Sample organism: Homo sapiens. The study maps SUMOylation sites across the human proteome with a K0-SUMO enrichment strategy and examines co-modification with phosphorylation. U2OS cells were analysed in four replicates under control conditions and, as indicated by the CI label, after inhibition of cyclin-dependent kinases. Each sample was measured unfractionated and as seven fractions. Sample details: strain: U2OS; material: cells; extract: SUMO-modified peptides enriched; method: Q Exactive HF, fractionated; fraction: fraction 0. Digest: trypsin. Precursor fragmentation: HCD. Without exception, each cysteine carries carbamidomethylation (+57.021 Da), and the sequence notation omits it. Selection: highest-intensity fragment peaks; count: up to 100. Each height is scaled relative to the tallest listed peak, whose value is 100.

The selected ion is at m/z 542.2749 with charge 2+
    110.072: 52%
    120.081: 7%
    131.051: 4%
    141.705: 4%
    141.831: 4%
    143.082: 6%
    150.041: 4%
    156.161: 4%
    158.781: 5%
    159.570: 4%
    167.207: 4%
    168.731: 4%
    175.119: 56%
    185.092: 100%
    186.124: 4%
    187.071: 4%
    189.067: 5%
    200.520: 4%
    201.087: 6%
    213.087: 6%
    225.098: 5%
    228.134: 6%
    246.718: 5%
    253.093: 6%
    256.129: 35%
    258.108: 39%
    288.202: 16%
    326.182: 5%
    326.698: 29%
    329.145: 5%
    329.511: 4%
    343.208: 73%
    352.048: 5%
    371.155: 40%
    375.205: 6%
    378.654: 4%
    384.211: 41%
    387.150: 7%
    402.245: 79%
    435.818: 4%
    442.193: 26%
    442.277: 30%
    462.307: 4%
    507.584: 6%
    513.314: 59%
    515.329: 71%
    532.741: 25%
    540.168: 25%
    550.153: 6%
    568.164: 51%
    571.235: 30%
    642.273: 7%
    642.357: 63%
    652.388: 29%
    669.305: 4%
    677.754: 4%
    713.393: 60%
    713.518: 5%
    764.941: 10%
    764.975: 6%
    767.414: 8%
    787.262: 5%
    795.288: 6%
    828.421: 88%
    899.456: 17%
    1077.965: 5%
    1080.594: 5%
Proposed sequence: [+42.0106]-AAADAEAVPAR
Confidence in the match: 99%
PTMs: acetylation on the N-terminus
Elemental formula: C45H74N14O17
Calculated mass: 1082.5356 Da
Matched intensity: 56%
Bonds covered: 8 of 10
From protein: Histone-lysine N-methyltransferase EHMT1 (EHMT1, Q9H9B1)
Location: 2-12
Measured neutral mass: 1082.535 Da
Order not shown by the fragments: A1-A2, P9-A10
Peak identities: 143.082 = internal-AA, 175.119 = y(1), 185.092 = b(2), 187.071 = internal-AD, 201.087 = internal-AE, 228.134 = a(3), 256.129 = b(3), 258.108 = internal-AAD, 326.182 = y(3)-NH3, 329.145 = internal-AADA, 343.208 = y(3), 371.155 = b(4), 387.150 = internal-ADAE, 442.193 = b(5), 442.277 = y(4), 513.314 = y(5), 571.235 = b(6), 642.273 = b(7), 642.357 = y(6), 713.393 = y(7), 828.421 = y(8), 899.456 = y(9)